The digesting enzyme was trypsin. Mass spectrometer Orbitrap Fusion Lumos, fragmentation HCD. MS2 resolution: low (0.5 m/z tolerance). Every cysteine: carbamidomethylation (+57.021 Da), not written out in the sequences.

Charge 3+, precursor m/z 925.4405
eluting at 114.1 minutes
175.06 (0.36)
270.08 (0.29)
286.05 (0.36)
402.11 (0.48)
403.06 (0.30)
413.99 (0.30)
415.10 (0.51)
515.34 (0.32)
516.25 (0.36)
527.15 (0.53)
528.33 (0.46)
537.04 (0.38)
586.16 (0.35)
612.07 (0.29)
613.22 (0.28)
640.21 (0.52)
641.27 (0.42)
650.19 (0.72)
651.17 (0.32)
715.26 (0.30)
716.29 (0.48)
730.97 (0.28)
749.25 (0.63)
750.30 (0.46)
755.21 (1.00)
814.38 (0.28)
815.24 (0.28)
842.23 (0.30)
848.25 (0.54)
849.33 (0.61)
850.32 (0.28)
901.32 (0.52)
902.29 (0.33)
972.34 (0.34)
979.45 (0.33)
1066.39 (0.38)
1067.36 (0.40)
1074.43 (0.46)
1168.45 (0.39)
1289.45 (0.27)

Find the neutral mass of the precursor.
That works out to 2773.300 Da: (m/z − 1.00728) × 3.

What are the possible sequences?
RQEIIDSM(+15.99)GENNGFTSMVVLCTTR
Est. probability: 99%
Not ruled out: none found

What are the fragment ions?
y(1) 175.06 | b(3) 413.99 | b(4) 527.15 | y(4) 537.04 | b(5) 640.21 | y(5) 650.19 | y(5) 13C 651.17 | b(13) 2+ 730.97 | y(6) 749.25 | b(6) 755.21 | a(7) 814.38 | b(7) 842.23 | y(7) 848.25 | b(8)-NH3 972.34 | y(8) 979.45 | y(9) 1066.39 | b(11) 1289.45